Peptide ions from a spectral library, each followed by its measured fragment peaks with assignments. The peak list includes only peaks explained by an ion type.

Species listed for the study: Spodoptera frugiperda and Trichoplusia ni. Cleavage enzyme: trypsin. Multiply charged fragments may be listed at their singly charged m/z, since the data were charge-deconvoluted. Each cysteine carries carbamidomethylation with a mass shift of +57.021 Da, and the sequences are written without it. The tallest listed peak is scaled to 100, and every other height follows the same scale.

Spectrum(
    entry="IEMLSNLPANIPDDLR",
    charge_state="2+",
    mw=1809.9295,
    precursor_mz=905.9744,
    msms=[(243.134,20,"b2"),(288.204,18,"y2"),(315.166,6,"LSN internal"),(374.174,7,"b3"),(403.232,4,"y3"),(615.311,20,"y5"),(801.419,5,"b7"),(1010.527,100,"y9"),(1123.624,6,"y10"),(1324.683,17,"y12"),(1437.766,5,"y13")]
)
Probability correct: 0.99